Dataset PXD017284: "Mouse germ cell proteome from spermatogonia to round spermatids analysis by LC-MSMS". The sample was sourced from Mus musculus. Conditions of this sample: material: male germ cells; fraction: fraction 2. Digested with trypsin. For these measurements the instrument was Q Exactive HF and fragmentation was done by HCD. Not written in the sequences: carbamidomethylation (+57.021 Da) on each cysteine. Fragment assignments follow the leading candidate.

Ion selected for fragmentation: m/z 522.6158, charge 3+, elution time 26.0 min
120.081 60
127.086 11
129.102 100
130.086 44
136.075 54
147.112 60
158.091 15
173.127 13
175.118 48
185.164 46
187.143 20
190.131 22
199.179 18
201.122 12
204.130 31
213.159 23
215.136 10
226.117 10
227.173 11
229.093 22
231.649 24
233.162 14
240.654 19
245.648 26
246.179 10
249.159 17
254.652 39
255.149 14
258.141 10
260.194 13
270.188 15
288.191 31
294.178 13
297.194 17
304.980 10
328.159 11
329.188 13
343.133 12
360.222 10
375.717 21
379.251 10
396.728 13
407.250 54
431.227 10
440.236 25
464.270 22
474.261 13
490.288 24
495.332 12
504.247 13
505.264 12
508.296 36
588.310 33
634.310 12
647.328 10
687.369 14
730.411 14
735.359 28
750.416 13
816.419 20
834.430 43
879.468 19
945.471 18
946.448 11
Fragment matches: 147.112 y1; 246.179 y2; 360.222 y3; 474.261 y4; 588.310 y5; 687.369 y6; 816.419 y7; 945.471 y8; 270.188 b2; 407.250 b3; 204.130 b3++; 508.296 b4; 254.652 b4++; 750.416 b6; 375.717 b6++; 879.468 b7; 440.236 b7++; 129.102 y1-H2O; 130.086 y1-NH3; 127.086 b2-NH3++; 490.288 b4-H2O; 245.648 b4-H2O++; 431.227 b7-H2O++; 379.251 a3; 328.159 VNN internal; 343.133 NNN internal
Match: RLHTLEEVNNNVK
Certainty: 99%
Could also be: nothing close
Molecular formula: C66H112N22O22
Theoretical neutral mass: 1564.8322 Da
Matched intensity: 47%
Backbone bonds with an ion: 11 of 12
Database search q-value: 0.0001
Taxon: Mus musculus
Neutral mass: 1564.826 Da
Residues the ladder does not order: R1-L2